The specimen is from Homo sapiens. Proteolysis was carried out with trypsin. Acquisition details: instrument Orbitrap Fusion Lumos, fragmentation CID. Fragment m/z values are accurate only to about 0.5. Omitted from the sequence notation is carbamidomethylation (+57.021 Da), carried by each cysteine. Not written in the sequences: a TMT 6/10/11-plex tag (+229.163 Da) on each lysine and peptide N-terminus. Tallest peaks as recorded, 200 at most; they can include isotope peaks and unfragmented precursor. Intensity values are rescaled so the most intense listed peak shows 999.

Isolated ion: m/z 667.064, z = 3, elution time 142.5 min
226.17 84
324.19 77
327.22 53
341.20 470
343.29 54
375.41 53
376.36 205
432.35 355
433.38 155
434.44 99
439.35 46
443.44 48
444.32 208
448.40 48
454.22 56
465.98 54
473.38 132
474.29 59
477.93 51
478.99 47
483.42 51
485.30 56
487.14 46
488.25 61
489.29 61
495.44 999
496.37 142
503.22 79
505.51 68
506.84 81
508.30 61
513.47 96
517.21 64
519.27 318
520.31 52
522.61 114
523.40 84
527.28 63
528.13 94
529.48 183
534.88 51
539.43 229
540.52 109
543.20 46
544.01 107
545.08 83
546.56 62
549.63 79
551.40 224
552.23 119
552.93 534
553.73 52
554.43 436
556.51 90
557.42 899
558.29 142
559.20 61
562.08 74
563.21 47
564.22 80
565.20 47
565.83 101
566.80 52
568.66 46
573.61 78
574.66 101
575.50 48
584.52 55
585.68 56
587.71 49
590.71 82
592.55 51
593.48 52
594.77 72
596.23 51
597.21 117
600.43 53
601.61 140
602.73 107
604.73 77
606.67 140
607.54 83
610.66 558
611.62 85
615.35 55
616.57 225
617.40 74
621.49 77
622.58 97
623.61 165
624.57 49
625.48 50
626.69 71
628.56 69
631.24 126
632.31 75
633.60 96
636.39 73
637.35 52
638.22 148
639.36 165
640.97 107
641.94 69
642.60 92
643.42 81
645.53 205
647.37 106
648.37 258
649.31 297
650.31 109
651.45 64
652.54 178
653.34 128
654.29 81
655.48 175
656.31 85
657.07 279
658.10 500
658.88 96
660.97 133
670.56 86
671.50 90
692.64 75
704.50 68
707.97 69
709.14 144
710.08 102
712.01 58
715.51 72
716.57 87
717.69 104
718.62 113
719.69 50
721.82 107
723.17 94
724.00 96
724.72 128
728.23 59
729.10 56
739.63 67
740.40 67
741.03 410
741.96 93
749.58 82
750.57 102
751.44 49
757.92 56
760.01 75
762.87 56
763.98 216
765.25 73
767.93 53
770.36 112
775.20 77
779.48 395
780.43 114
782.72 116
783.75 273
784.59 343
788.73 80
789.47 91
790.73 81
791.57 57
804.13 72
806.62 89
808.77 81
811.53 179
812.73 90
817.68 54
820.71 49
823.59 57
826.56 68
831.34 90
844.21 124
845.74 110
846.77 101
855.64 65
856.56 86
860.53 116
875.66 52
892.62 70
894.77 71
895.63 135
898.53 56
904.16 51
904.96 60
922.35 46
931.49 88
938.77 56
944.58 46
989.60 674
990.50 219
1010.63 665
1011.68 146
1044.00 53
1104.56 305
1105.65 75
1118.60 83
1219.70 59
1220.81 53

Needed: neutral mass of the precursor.
1998.170 Da, from (m/z − 1.00728) × 3.

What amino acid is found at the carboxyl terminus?
R, that is, arginine.

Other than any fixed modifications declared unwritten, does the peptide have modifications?
Nope.

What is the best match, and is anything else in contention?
{"LTIIPQDPILFSGSLR": "almost certain"}

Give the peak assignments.
b1 at 343.29 | y4 at 432.35 | b2 at 444.32 | y9^2+ at 495.44 | y5 at 519.27 | y5 isotope at 520.31 | b3-H2O at 539.43 | b3-H2O isotope at 540.52 | y10^2+ at 552.93 | b8^2+ at 554.43 | b3 at 557.42 | b3 isotope at 558.29 | b9^2+ at 610.66 | y6-H2O at 648.37 | y6-NH3 at 649.31 | y6-NH3 isotope at 650.31 | b4 at 670.56 | b11^2+ at 741.03 | y7 at 779.48 | y7 isotope at 780.43 | b12^2+ at 784.59 | b14^2+ at 856.56 | y8 at 892.62 | b6 at 895.63 | y9 at 989.60 | y9 isotope at 990.50 | b7 at 1010.63 | b7 isotope at 1011.68 | y10 at 1104.56 | y10 isotope at 1105.65

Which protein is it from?
ATP-binding cassette sub-family C member 2 (ABCC2, Q92887), residues 1377 to 1392.